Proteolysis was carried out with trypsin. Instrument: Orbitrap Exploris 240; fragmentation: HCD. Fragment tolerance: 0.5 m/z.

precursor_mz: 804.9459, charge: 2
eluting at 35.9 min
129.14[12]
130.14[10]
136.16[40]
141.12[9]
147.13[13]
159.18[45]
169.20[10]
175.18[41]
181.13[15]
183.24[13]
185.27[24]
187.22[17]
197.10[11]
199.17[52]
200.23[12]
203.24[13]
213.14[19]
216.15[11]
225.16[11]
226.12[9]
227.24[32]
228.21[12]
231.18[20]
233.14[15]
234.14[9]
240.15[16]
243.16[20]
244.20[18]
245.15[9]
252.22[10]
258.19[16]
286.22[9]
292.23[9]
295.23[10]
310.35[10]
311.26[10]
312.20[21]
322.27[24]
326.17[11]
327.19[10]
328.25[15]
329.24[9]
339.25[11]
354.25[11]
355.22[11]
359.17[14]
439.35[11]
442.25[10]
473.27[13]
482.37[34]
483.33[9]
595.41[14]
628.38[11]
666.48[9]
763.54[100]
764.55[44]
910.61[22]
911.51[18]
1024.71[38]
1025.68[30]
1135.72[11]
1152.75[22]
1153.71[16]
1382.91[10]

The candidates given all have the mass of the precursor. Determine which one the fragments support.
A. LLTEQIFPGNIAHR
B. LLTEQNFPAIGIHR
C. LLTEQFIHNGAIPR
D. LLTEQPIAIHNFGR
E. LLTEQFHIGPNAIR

Final answer: B, LLTEQNFPAIGIHR.

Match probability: 0.99
What each peak is:
y7 763.54
a2 199.17
y7 13C 764.55
y1 175.18
y9 1024.71
y4 482.37
b2 227.24
y9 13C 1025.68
y8 910.61
y10 1152.75
y2 312.20
y10 13C 1153.71
b3 328.25
y5 595.41
b4-H2O 439.35
b3-H2O 310.35
y12 1382.91
y2-NH3 295.23
y6 666.48
y4 13C 483.33